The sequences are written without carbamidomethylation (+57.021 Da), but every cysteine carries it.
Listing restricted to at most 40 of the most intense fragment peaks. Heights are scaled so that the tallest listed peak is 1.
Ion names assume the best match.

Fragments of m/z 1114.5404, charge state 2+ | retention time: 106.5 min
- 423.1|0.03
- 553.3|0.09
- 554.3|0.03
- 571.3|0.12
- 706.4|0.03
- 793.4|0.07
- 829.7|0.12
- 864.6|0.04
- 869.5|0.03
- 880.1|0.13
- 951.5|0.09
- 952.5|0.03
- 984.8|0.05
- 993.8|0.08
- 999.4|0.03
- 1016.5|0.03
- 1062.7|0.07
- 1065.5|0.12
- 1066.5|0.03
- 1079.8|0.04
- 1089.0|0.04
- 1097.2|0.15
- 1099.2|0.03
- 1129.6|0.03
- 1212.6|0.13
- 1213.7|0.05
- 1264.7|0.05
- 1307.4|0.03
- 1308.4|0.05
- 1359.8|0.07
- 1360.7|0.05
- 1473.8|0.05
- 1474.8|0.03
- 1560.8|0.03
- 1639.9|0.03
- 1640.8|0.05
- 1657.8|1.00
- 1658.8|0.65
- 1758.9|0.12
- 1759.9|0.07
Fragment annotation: 553.3 b5-H2O, 571.3 b5, 706.4 y6, 793.4 y7, 829.7 y15^2+, 864.6 y8, 869.5 b8, 880.1 y16^2+, 951.5 y9, 952.5 y9 isotope, 993.8 y18^2+, 999.4 b9-NH3, 1016.5 b9, 1065.5 y10, 1066.5 y10 isotope, 1212.6 y11, 1213.7 y11 isotope, 1359.8 y12, 1360.7 y12 isotope, 1473.8 y13, 1474.8 y13 isotope, 1560.8 y14, 1639.9 y15-H2O, 1640.8 y15-NH3, 1657.8 y15, 1658.8 y15 isotope, 1758.9 y16, 1759.9 y16 isotope
Match: IENLTPSNFFNSASEDTITK
Posterior probability: 0.99
Next best: none
Modifications: none; Theoretical neutral mass: 2227.0645 Da; Mass error: +0.8 ppm; Explained intensity: 85%; Cleavages seen: 12 of 19; Source protein: Cation/H+ exchanger transmembrane domain-containing protein (NWMN_0600, A0A0H3K7B2); Precursor neutral mass: 2227.066 Da

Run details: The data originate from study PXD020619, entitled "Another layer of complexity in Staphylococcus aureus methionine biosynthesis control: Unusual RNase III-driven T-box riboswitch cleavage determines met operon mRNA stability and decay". Source organism: Staphylococcus aureus subsp. aureus str. Newman. The sample: strain: Newman; material: cells; medium: chemically defined medium without methionine; treatment: methionine addition after methionine deprivation; dose: 10 mM methionine; time: 240 min after methionine addition; method: Orbitrap Elite, label-free. Proteins were digested with trypsin. Ions fragmented via CID. The fragment scans are low resolution (about ±0.5 m/z).